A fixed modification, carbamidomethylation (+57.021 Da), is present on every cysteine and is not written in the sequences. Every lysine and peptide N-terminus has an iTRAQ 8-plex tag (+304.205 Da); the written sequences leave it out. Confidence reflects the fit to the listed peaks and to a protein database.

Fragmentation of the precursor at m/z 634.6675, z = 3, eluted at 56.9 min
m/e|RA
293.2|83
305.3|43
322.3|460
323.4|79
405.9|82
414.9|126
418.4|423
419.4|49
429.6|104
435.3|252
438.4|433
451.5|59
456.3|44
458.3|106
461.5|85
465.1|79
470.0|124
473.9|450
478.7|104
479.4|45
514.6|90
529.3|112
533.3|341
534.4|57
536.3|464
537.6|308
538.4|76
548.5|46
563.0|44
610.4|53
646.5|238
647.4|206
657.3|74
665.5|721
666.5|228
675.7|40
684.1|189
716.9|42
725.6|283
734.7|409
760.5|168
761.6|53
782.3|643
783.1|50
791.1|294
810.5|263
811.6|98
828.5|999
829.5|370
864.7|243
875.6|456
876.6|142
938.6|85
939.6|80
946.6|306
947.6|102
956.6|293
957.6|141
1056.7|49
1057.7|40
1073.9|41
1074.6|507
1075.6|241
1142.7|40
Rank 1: LDLNDAQYETLFR, confident, 99%
Mods: only the fixed ones | Theoretical neutral mass: 1900.9837 Da | Cleavages seen: 12 of 12 | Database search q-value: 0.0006 | From protein: Gamma-glutamyl hydrolase (Ggh, Q62867) | Residues: 75-87 | Residues whose order the peaks leave open: none
Peak identities: 322.3 (y2), 435.3 (y3), 536.3 (y4), 665.5 (y5), 828.5 (y6), 414.9 (y6 2+), 956.6 (y7), 478.7 (y7 2+), 514.6 (y8 2+), 1142.7 (y9), 418.4 (b1), 533.3 (b2), 646.5 (b3), 760.5 (b4), 875.6 (b5), 438.4 (b5 2+), 946.6 (b6), 473.9 (b6 2+), 1074.6 (b7), 684.1 (b9 2+), 734.7 (b10 2+), 791.1 (b11 2+), 864.7 (b12 2+), 305.3 (y2-NH3), 810.5 (y6-H2O), 405.9 (y6-H2O 2+), 938.6 (y7-H2O), 470.0 (y7-H2O 2+), 563.0 (y9-H2O 2+), 1056.7 (b7-H2O), 610.4 (b8-H2O 2+), 725.6 (b10-H2O 2+), 782.3 (b11-H2O 2+), 419.4 (b1 iso1), 534.4 (b2 iso1), 666.5 (y5 iso1), 761.6 (b4 iso1), 811.6 (y6-H2O iso1), 829.5 (y6 iso1), 876.6 (b5 iso1), 947.6 (b6 iso1), 957.6 (y7 iso1), 1057.7 (b7-H2O iso1), 1075.6 (b7 iso1)

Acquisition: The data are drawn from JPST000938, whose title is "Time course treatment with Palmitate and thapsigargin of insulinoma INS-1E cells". The sample originates from Rattus rattus. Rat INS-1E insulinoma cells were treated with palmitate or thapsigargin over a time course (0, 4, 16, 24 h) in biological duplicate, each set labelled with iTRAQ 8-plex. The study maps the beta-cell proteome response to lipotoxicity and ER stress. The sample: material: INS-1E insulinoma cells; strain: INS-1E. Enzyme used for proteolysis: trypsin. Instrument used: LTQ Orbitrap Velos. Fragmentation used: CID. Fragment masses are of low resolution, good to about 0.5 m/z.